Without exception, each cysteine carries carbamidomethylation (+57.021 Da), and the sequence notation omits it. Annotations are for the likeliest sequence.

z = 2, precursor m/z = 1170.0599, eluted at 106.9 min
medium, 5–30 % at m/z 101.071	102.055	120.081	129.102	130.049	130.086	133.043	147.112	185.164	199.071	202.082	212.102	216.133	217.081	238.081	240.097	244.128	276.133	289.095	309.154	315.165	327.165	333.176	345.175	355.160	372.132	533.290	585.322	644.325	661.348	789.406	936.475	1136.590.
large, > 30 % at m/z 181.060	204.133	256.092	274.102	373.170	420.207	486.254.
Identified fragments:
147.11  y1 +K
204.13  y2 +G
333.18  y3 +E
420.21  y4 +S
533.29  y5 +L
661.35  y6 +Q
789.41  y7 +Q
936.48  y8 +F
1136.59  y10 +TV
130.05  b1 +(ac)-S
217.08  b2 +S
274.10  b3 +G
373.17  b4 +V
486.25  b5 +L
585.32  b6 +V
129.10  y1-18
130.09  y1-17
315.17  y3-18
644.33  y6-17
199.07  b2-18
256.09  b3-18
355.16  b4-18
102.06  a1
345.18  a4
202.08  internal NS
244.13  internal SGV
276.13  internal FQ
289.10  internal CQ
101.07  imm. Q
120.08  imm. F
133.04  imm. C(cam)
Top hit: (ac)-SSGVLVNSECQTVFQQLSEGK - very strong
Mods: acetylation on the N-terminus
Monoisotopic mass: 2338.1111 Da
Error: -2.5 ppm
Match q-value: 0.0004
Protein: Actin-depolymerizing factor 1, putative (Bm636, A0A0K0JMU6)
Location: 2-22
Organism: Brugia malayi
Observed mass: 2338.105 Da

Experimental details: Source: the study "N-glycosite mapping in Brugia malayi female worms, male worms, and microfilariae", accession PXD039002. This one is from Brugia malayi. Conditions of this sample: material: microfilariae; time: microfilariae; treatment: PNGase F deglycosylation in 18O water; extract: total tryptic peptides (no enrichment). The sample was digested using trypsin. Measured on Q Exactive (HCD).